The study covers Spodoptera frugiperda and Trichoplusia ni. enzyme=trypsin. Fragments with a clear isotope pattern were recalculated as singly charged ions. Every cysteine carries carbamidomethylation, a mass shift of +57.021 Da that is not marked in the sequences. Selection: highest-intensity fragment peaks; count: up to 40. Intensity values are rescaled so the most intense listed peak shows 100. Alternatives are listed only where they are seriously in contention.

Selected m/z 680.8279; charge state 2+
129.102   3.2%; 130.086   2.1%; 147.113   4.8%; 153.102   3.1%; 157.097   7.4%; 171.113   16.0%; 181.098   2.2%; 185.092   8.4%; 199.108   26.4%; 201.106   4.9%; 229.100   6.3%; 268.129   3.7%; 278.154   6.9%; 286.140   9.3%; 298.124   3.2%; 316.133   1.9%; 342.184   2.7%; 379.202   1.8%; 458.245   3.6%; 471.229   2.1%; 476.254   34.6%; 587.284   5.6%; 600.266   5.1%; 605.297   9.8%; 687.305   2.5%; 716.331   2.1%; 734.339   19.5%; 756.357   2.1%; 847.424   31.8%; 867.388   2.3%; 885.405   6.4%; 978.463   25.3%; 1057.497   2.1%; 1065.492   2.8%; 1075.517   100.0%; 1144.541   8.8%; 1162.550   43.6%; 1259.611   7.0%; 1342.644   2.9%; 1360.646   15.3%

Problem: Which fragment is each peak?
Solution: y9 1075.517, y10 1162.550, y4 476.254, y7 847.424, b2 199.108, y8 978.463, y6 734.339, a2 171.113, precursor 1360.646, y5 605.297, b3 286.140, y10-H2O 1144.541, internal PS 185.092, internal PS-CO 157.097, y11 1259.611, y2 278.154, b8 885.405, internal PM 229.100, y5-H2O 587.284, internal PM-CO 201.106, y1 147.113, b3-H2O 268.129, y4-H2O 458.245, internal SPM-H2O 298.124, y1-H2O 129.102, b10-H2O 1065.492, internal PML 342.184, b8-H2O 867.388, b2-H2O 181.098, y1-NH3 130.086, y9-H2O 1057.497, y6-H2O 716.331, b7 756.357, internal PMLE 471.229, internal SPM 316.133, y3 379.202

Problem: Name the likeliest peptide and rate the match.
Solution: TPSPMLEEPTMK (near certain)

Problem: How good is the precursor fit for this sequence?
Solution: Error -0.1 ppm vs. calculated m/z 680.8280.

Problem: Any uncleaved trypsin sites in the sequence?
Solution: None.

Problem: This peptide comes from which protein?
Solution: Protein RCC2 homolog (LOC113506638, A0A7E5WWN6, Trichoplusia ni), residues 57 to 68.